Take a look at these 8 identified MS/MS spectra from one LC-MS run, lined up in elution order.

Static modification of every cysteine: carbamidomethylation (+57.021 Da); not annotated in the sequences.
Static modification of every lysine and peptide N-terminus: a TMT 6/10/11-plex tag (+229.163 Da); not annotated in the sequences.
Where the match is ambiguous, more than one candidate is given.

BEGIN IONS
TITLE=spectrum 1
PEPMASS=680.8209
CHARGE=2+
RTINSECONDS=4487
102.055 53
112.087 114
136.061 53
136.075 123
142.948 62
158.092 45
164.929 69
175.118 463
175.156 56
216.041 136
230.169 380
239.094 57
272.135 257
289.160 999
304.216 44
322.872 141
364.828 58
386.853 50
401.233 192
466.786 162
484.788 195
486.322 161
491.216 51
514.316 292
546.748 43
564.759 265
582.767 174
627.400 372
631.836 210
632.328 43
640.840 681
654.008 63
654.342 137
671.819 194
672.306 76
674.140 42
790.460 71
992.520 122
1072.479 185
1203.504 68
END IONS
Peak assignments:
175.118 → y1
289.160 → y2
491.216 → y4
401.233 → b2
514.316 → b3
627.400 → b4
1072.479 → b7
158.092 → y1-NH3
272.135 → y2-NH3
486.322 → a3
631.836 → precursor-H3PO4++
671.819 → precursor-H2O++
672.306 → precursor-NH3++
112.087 → R-NH3 immonium
136.075 → Y immonium
216.041 → Y(ph) immonium
230.169 → intact tag
Leading candidate: GNLIY[Phospho]SDNR 95% or GNLIYS[Phospho]DNR 5%
The site of the modification is ambiguous.
Precursor mass error: -8.4 ppm

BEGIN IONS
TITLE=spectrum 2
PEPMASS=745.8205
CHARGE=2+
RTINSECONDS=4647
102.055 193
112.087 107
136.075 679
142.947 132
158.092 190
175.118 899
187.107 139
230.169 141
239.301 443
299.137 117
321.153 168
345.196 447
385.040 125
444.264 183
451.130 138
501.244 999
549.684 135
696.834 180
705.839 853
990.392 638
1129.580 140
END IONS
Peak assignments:
175.118 → y1
501.244 → y3
345.196 → b1
444.264 → b2
990.392 → b6
158.092 → y1-NH3
321.153 → y2-NH3
696.834 → precursor-H3PO4++
112.087 → R-NH3 immonium
136.075 → Y immonium
230.169 → intact tag
Leading candidate: DVY[Phospho]STDYYR 90% or DVYS[Phospho]TDYYR 5%
The site of the modification is ambiguous.
Precursor mass error: -4.3 ppm

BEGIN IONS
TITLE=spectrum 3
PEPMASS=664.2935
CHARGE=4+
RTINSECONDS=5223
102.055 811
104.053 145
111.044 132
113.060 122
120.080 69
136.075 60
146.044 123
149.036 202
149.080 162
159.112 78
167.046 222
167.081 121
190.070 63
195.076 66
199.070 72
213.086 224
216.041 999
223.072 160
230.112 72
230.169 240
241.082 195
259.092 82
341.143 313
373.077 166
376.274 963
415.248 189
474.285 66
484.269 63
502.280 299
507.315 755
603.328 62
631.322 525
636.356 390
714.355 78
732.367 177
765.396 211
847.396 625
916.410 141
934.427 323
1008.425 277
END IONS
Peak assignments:
376.274 → y1
507.315 → y2
636.356 → y3
765.396 → y4
1008.425 → y5
415.248 → b3
502.280 → b4
631.322 → b5
732.367 → b6
847.396 → b7
934.427 → b8
484.269 → b4-H2O
714.355 → b6-H2O
916.410 → b8-H2O
474.285 → a4
603.328 → a5
213.086 → PD internal
241.082 → EE-H2O internal
259.092 → EE internal
341.143 → PDQ internal
373.077 → Y[Phospho]E internal
102.055 → E immonium
104.053 → M immonium
136.075 → Y immonium
216.041 → Y(ph) immonium
230.169 → intact tag
Leading candidate: AGGSETDSPDQGESVY[Phospho]EEMK 95%
Precursor mass error: -2.2 ppm

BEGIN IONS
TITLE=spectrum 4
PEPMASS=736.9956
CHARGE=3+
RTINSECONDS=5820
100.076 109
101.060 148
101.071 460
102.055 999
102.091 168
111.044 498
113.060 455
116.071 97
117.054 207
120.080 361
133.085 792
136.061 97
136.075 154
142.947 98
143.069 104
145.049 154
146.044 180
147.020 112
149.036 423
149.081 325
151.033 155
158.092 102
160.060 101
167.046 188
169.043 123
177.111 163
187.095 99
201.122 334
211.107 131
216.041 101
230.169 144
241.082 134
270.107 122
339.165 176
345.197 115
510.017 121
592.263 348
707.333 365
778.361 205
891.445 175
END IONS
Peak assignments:
592.263 → y5
778.361 → y7
891.445 → y8
345.197 → b1
707.333 → b5
158.092 → y1-NH3
102.055 → E immonium
136.075 → Y immonium
216.041 → Y(ph) immonium
230.169 → intact tag
Leading candidate: DSSTSPGDY[Phospho]VLSVSENSR 90%
Precursor mass error: -6.2 ppm

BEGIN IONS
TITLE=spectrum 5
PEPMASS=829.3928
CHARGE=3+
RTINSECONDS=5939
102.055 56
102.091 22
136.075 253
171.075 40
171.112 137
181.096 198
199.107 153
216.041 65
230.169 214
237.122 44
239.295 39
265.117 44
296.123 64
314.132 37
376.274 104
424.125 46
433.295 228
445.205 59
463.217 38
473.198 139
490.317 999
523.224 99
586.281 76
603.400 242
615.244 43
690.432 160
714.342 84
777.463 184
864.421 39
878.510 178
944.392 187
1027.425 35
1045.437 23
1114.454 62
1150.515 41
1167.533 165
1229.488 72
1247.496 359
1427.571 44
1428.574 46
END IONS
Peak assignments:
376.274 → y1
433.295 → y2
490.317 → y3
603.400 → y4
690.432 → y5
777.463 → y6
878.510 → y7
473.198 → b1
586.281 → b2
714.342 → b3
944.392 → b5
1045.437 → b6
1247.496 → b8
1027.425 → b6-H2O
1114.454 → b7-H2O
1229.488 → b8-H2O
1428.574 → b10-NH3
445.205 → a1
171.112 → LG internal
181.096 → PT-H2O internal
199.107 → PT internal
237.122 → TY-CO internal
265.117 → TY internal
296.123 → DPT-H2O internal
314.132 → DPT internal
463.217 → PTYT internal
136.075 → Y immonium
216.041 → Y(ph) immonium
230.169 → intact tag
Leading candidate: Y[Phospho]LQDDTSDPTYTSSLGGK 99%
Precursor mass error: -4.1 ppm

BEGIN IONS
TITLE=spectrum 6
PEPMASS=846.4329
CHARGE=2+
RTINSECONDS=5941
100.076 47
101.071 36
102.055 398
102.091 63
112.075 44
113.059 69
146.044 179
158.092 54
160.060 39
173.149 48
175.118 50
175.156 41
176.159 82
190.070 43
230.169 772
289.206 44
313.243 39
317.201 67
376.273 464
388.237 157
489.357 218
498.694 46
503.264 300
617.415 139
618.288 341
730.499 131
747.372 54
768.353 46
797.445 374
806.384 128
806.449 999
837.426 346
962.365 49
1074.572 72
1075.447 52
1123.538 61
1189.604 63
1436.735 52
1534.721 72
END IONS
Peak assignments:
376.273 → y1
489.357 → y2
617.415 → y3
730.499 → y4
1074.572 → y6
1189.604 → y7
317.201 → b1
388.237 → b2
503.264 → b3
618.288 → b4
962.365 → b6
1075.447 → b7
289.206 → a1
797.445 → precursor-H3PO4++
837.426 → precursor-H2O++
101.071 → Q immonium
230.169 → intact tag
Leading candidate: SADDTY[Phospho]LQLK 98%
Precursor mass error: -4.3 ppm

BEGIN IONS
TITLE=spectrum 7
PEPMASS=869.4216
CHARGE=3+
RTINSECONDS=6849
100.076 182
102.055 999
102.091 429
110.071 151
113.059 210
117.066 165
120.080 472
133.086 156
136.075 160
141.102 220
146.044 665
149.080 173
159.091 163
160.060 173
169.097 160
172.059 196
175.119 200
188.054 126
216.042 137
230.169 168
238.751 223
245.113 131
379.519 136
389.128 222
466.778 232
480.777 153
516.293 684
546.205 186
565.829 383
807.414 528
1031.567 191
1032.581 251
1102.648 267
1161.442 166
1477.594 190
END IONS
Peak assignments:
175.119 → y1
546.205 → y4
1161.442 → y10
480.777 → b6++
1031.567 → b7
516.293 → b7++
565.829 → b8++
120.080 → F immonium
136.075 → Y immonium
216.042 → Y(ph) immonium
230.169 → intact tag
Leading candidate: QRPYSVAVPAFSQGLDDY[Phospho]GAR 90%
Precursor mass error: -3.8 ppm

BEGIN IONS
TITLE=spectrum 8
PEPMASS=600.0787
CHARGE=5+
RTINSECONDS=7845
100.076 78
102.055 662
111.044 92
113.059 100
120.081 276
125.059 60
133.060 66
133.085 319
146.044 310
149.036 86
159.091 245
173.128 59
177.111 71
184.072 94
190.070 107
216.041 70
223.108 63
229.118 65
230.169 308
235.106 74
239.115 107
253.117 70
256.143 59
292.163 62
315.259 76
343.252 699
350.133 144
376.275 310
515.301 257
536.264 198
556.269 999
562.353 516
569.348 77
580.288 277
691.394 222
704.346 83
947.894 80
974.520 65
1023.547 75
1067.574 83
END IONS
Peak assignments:
376.275 → y1
562.353 → y2
691.394 → y3
974.520 → y5
343.252 → b1
569.348 → b3
704.346 → b10++
947.894 → b13++
315.259 → a1
102.055 → E immonium
159.091 → W immonium
216.041 → Y(ph) immonium
230.169 → intact tag
Leading candidate: LPEDDERPPEEY[Phospho]DQPWEWK 90%
Precursor mass error: -3.7 ppm

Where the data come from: The biological material was derived from Mus musculus. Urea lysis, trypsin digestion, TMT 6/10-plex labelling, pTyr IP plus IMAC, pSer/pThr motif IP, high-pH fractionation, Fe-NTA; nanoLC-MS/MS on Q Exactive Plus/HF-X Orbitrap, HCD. Conditions of this sample: method: TMT labelled, phosphopeptide enrichment, LC-MS/MS; extract: phosphotyrosine enrichment. The protein sample was treated with trypsin for digestion. Ions fragmented via HCD.